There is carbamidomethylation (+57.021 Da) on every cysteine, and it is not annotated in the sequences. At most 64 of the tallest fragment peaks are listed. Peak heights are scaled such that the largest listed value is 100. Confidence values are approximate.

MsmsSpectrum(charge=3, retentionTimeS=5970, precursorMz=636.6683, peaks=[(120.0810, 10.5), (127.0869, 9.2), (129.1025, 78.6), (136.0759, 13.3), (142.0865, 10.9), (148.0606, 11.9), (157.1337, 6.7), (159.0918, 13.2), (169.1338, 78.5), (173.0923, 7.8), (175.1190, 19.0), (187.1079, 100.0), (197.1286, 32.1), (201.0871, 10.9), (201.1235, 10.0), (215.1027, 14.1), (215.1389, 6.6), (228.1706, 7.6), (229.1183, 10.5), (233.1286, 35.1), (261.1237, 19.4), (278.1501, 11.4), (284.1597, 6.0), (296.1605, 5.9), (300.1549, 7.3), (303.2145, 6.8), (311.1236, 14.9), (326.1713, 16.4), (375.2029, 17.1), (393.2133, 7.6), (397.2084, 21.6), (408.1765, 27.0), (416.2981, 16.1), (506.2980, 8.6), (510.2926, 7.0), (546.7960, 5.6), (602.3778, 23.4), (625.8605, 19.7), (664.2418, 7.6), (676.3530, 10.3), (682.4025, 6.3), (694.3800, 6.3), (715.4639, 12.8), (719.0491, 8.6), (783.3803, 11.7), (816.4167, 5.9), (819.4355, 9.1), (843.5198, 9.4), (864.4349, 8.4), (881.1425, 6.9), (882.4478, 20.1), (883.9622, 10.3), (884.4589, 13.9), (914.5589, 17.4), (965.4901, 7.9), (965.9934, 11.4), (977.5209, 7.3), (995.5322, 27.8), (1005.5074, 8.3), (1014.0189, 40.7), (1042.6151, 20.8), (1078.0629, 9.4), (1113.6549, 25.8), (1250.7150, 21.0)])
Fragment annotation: 148.0606 -> y1 +E; 311.1236 -> y2 +Y; 408.1765 -> y3 +P; 816.4167 -> y7; 783.3803 -> b6; 882.4478 -> b7 +V; 995.5322 -> b8 +L; 546.7960 -> b9^2+ +P; 864.4349 -> b7-H2O; 977.5209 -> b8-H2O; 215.1389 -> a2; 120.0810 -> imm F; 136.0759 -> imm Y
Top candidate: EIQQHFVLPPPTLPYE
How sure: firm, 99%
Elemental formula: C91H134N20O25 | Calculated monoisotopic mass: 1906.9829 Da | Matched intensity: 16% | Bonds covered: 7 of 15 | From protein: Ankyrin repeat domain-containing protein 17 isoform X1 (LOC113496677, A0A7E5VUF2) | Position in protein: 1147-1162 | Species: Trichoplusia ni | Order taken from the database: E1-F6, P10-L13

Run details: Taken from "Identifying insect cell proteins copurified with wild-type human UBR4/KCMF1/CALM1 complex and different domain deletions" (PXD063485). Origin (species): Trichoplusia ni. Sample conditions: strain: High Five cells; material: purified recombinant human UBR4/KCMF1/CALM1 complex with copurified insect proteins; extract: HisTrap affinity and size-exclusion purification. The digestion used Asp-N. MS2 spectra: HCD, acquired on Orbitrap Exploris 480.